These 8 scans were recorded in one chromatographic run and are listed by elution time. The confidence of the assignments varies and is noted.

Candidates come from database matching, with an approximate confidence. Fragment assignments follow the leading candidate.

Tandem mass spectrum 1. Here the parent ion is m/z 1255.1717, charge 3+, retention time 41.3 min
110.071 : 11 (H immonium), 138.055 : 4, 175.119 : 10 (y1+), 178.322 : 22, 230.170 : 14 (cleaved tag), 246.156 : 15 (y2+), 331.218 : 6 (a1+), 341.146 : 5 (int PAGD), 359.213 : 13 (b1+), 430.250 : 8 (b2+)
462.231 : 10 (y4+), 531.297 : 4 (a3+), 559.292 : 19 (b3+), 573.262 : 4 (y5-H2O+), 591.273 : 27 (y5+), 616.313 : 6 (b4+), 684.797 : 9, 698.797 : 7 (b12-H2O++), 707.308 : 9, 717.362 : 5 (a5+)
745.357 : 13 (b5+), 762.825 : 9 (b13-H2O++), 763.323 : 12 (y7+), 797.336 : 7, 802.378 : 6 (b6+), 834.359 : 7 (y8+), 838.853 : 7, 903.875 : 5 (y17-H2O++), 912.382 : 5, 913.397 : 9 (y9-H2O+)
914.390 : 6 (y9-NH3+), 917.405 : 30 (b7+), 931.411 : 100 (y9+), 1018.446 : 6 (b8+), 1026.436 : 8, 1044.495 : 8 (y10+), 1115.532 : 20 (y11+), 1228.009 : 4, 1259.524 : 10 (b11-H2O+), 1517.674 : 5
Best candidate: (tmt)-EAEGEGN(deam)TGSDHQS(ph)TELDGT(ph)QDAIPAGDESEAR
Estimated probability: 90%
PTMs: a TMT 6/10/11-plex tag on the N-terminus, deamidation on N7, phosphorylation on S14 and phosphorylation on T20
Protein match: Isoform 2 of Sarcalumenin (Srl, Q7TQ48-1)
Measured neutral mass: 3762.493 Da
Order not fixed by the main ion series: G9-D22, G27-D28, S30-E31

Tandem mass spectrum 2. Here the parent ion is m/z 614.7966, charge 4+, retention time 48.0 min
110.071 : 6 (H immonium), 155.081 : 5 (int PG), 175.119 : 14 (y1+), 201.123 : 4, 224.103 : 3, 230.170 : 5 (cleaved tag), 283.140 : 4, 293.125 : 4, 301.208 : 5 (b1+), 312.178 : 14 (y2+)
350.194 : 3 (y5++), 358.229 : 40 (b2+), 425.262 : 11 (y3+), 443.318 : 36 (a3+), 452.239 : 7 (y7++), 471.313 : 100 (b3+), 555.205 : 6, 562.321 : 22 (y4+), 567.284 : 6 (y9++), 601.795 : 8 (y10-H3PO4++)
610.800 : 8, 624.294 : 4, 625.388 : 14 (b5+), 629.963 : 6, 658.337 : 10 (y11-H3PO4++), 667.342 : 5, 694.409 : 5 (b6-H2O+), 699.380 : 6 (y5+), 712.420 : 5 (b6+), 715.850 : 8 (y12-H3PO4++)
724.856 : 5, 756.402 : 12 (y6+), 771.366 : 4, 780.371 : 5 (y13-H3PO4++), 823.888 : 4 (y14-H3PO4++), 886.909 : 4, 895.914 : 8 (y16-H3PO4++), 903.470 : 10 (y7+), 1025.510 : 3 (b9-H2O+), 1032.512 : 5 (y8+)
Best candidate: (tmt)-AGIPGSSEDLS(ph)TEFGHHIHR
Estimated probability: 50%
Alternatives: (tmt)-AGIPGSS(ph)EDLSTEFGHHIHR [40%]
The doubt is over which residue is modified.
Protein match: Histidine-rich calcium-binding protein (Hrc, Q9WVE4)
Measured neutral mass: 2455.157 Da

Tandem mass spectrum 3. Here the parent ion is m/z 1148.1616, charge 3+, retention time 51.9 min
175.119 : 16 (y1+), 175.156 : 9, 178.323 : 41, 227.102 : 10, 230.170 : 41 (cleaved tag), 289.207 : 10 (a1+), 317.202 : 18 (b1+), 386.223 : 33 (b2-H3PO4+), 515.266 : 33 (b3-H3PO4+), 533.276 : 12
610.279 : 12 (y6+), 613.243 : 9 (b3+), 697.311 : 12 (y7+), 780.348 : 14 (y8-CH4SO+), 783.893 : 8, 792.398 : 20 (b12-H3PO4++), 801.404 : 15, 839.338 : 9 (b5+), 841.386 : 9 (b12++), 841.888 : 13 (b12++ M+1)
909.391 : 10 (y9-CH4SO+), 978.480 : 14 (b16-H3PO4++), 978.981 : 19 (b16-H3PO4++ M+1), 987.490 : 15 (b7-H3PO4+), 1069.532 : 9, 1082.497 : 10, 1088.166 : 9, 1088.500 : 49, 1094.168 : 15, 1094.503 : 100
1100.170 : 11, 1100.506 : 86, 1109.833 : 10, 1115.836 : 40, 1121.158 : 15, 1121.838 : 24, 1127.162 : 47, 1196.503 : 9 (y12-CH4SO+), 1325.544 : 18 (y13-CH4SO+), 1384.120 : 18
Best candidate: (tmt)-SS(ph)EPEVFVRPQ(deam)DSIGDEASEEM(ox)SSSSSSR
Estimated probability: 90%
PTMs: a TMT 6/10/11-plex tag on the N-terminus, phosphorylation on S2, deamidation on Q11 and oxidation on M22
Protein match: Seminal vesicle secretory protein 4 (Svs4, P18419)
Measured neutral mass: 3441.463 Da
Order not fixed by the main ion series: S2-E3, P4-E5, V6-D12, S13-M22

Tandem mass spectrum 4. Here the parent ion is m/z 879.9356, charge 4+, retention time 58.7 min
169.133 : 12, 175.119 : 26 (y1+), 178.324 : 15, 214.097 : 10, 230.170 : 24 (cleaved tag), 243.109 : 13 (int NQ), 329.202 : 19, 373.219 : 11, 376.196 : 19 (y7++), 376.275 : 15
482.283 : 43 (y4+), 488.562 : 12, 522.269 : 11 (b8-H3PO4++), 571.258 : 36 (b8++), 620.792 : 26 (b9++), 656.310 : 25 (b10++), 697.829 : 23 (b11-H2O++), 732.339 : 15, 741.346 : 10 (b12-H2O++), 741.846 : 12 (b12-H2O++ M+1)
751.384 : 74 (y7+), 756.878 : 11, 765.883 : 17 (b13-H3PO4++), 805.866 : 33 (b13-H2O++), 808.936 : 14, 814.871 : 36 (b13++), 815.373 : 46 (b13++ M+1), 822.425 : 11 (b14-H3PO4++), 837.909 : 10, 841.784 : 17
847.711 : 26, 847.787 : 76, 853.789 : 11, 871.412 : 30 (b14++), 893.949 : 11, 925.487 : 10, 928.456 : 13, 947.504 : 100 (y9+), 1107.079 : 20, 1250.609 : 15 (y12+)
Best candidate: (tmt)-RT(ph)SAETADVATSELLVNQASTN(deam)PVPGDGLHR
Estimated probability: 60%
Alternatives: (tmt)-RTSAET(ph)ADVATSELLVNQASTNPVPGDGLHR with an M+1 precursor [10%]; (tmt)-RTS(ph)AETADVATSELLVNQASTNPVPGDGLHR with an M+1 precursor [10%]; (tmt)-RT(ph)SAETADVATSELLVNQASTNPVPGDGLHR with an M+1 precursor [5%]
Protein match: Target of EGR1 protein 1 (Toe1, Q9D2E2)
Measured neutral mass: 3515.713 Da

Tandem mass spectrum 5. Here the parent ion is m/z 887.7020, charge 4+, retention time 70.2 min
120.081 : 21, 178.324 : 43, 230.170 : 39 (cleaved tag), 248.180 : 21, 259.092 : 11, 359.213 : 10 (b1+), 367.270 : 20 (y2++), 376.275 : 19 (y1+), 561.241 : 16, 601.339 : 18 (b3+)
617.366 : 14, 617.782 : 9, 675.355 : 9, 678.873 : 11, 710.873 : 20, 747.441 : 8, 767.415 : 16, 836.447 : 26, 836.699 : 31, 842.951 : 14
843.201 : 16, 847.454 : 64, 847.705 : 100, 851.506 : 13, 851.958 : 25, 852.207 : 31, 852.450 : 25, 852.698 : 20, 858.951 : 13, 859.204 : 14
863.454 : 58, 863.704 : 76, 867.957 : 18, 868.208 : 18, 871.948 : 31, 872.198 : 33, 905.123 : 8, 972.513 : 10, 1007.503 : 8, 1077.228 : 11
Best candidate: (tmt)-ELEEIS(ph)ERLEEAGGATSAQIEM(ox)NK(tmt)K(tmt) with an M+2 precursor
Estimated probability: 25%
Alternatives: (tmt)-ELEEISERLEEAGGATS(ph)AQIEM(ox)NK(tmt)K(tmt) with an M+2 precursor [15%]; (tmt)-ELEEISERLEEAGGAT(ph)SAQIEM(ox)N(deam)K(tmt)K(tmt) with an M+1 precursor [10%]; (tmt)-ELEEISERLEEAGGAT(ph)SAQIEM(ox)NK(tmt)K(tmt) with an M+2 precursor [5%]
Measured neutral mass: 3546.779 Da (M+2 peak)

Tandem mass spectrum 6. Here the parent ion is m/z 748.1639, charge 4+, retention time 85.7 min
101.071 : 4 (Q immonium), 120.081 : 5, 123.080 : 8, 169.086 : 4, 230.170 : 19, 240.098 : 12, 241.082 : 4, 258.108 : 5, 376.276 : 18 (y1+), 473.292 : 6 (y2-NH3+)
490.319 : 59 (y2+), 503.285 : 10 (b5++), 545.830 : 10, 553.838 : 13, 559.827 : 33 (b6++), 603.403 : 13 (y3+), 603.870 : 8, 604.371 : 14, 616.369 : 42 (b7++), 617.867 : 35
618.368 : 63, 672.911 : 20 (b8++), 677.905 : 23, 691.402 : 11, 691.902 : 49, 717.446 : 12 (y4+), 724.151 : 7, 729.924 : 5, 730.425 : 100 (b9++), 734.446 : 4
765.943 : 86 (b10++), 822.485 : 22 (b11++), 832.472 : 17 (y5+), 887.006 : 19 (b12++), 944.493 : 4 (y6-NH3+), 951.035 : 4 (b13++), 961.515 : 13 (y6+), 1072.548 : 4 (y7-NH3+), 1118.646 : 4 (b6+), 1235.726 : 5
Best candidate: (tmt)-K(tmt)TPM(diox)GIILDALEQQEDNINK(tmt)
Estimated probability: 85%
PTMs: a TMT 6/10/11-plex tag on the N-terminus, a TMT 6/10/11-plex tag on K1, dioxidation on M4 and a TMT 6/10/11-plex tag on K20
Protein match: PRA1 family protein 3 (Arl6ip5, Q8R5J9)
Measured neutral mass: 2988.626 Da
Order not fixed by the main ion series: K1-G5

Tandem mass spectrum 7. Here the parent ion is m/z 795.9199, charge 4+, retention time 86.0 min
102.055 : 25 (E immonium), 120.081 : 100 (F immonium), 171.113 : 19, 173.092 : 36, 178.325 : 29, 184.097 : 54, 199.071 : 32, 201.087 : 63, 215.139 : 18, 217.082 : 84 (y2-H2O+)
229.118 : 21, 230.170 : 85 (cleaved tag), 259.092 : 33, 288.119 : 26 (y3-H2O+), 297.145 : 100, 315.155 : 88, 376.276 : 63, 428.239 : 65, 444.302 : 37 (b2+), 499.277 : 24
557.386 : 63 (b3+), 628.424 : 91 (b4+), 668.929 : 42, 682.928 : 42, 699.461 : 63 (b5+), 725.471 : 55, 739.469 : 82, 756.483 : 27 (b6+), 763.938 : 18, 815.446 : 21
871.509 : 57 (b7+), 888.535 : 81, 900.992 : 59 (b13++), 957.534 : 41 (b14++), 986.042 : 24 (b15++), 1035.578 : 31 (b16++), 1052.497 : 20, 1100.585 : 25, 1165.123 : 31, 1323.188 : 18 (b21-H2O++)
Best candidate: (tmt)-TLLAAGDK(succ)DGDGK(tmt)IGVEEFSTLVAES
Estimated probability: 35%
Measured neutral mass: 3179.650 Da

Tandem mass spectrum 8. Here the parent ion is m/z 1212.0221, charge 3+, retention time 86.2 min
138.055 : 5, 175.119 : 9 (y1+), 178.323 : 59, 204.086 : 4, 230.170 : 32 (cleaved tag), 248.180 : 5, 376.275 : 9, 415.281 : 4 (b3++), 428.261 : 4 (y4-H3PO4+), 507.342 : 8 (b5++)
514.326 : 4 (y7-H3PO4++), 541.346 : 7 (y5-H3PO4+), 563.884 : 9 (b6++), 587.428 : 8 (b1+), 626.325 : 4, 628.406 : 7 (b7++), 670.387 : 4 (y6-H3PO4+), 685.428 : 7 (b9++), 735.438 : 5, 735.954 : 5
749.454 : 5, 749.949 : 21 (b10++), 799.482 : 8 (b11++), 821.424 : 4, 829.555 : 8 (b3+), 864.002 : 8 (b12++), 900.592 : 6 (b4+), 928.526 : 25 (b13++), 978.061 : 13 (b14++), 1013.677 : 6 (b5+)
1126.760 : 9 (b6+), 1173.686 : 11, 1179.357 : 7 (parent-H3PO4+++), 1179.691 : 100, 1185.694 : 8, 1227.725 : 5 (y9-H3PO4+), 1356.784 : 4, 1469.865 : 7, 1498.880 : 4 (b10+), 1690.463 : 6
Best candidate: (tmt)-K(tmt)LEALLQ(deam)GGEVEEVILQAEK(tmt)ELS(ph)LAR
Estimated probability: 90%
PTMs: a TMT 6/10/11-plex tag on the N-terminus, a TMT 6/10/11-plex tag on K1, deamidation on Q7, a TMT 6/10/11-plex tag on K20 and phosphorylation on S23
Protein match: NADH dehydrogenase [ubiquinone] 1 alpha subcomplex subunit 5 (Ndufa5, Q9CPP6)
Measured neutral mass: 3633.044 Da
Order not fixed by the main ion series: L2-E3, I15-A25

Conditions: Material from Mus musculus was analysed. Experimental condition: strain: C57BL/6J; material: quadriceps muscle; extract: TiO2 phosphopeptide enrichment (acetyl-lysine flow-through); sex: male; mixed groups: young, aged, aged + Corylin, pooled reference. Enzyme: trypsin. MS/MS acquired on Orbitrap Fusion Lumos.